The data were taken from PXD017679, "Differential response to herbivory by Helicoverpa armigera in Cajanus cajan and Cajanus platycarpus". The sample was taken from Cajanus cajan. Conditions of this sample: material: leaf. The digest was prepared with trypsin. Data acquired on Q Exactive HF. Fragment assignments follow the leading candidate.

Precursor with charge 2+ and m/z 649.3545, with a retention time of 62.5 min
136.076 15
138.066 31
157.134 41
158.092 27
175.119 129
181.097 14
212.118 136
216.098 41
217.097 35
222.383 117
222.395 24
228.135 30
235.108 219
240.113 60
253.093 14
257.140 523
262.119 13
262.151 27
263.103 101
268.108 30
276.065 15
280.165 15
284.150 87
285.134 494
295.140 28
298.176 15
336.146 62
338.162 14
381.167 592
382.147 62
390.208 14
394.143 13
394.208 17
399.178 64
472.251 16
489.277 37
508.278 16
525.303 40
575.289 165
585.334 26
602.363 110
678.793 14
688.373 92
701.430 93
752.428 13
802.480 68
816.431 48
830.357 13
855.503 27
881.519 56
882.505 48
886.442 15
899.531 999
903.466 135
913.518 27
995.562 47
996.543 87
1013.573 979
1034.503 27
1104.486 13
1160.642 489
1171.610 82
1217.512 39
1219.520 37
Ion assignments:
899.531 y8
1013.573 y9
381.167 b3-H2O
257.140 a2
285.134 b2
1160.642 y10
175.119 y1
602.363 y5
701.430 y6
996.543 y9-NH3
802.480 y7
399.178 b3
382.147 b3-NH3
881.519 y8-H2O
882.505 y8-NH3
995.562 y9-H2O
525.303 internal-PTVLN
489.277 y4
228.135 internal-LN
158.092 y1-NH3
262.151 y2
585.334 y5-NH3
472.251 y4-NH3
280.165 internal-PTV-H2O
298.176 internal-PTV
262.119 internal-FN
Suggested sequence: HFNPTVLNLSR, 99%
Molecular formula: C58H92N18O16
Monoisotopic mass: 1296.6939 Da
Precursor mass error: +0.4 ppm
Matched intensity: 73%
Bonds covered: 9 of 10
Order not fixed by the main ion series: N8-L9